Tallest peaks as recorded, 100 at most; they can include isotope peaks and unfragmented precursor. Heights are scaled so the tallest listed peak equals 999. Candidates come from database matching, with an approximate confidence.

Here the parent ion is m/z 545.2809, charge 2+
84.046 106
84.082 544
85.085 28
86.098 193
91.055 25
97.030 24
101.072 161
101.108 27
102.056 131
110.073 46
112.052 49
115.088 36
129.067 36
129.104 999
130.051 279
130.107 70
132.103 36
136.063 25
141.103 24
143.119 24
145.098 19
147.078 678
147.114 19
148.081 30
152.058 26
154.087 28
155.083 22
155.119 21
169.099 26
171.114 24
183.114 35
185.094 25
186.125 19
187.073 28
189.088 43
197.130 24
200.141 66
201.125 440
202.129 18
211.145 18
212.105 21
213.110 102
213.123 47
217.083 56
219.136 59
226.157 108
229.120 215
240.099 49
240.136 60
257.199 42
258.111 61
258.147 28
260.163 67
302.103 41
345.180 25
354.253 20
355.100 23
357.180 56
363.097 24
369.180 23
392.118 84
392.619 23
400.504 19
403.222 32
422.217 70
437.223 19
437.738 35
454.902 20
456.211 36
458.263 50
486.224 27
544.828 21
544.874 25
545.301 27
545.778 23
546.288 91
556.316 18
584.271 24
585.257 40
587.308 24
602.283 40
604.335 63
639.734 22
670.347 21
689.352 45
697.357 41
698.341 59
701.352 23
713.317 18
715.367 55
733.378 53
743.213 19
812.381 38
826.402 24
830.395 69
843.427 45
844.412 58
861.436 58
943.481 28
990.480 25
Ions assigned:
147.078,y1
260.163,y2
604.335,y5
733.378,y6
861.436,y7
990.480,y8
229.120,b2
357.180,b3
486.224,b4
701.352,b6
830.395,b7
943.481,b8
129.067,y1-18
130.051,y1-17
587.308,y5-17
715.367,y6-18
843.427,y7-18
844.412,y7-17
422.217,y7-18^2
812.381,b7-18
201.125,a2
345.180,EKS internal
458.263,KSEL internal
84.046,immonium E-18
84.082,immonium K-17
86.098,immonium L/I
101.072,immonium Q
101.108,immonium K
102.056,immonium E
85.085,immonium K-17 13C
148.081,y1 13C
202.129,a2 13C
Sequence: VEQEKSELQ [99%]
Elemental formula: C45H76N12O19
Precursor error: +11.3 ppm
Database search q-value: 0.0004
Source protein: Myosin-1 (MYH1, P12882)
Residues: 1537-1545
Measured neutral mass: 1088.547 Da

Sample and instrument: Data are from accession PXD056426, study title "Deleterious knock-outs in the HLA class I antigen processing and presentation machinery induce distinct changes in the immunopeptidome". Sample source (organism): Homo sapiens. The samples were not digested with a protease. MS/MS on Q Exactive HF, fragmentation by HCD.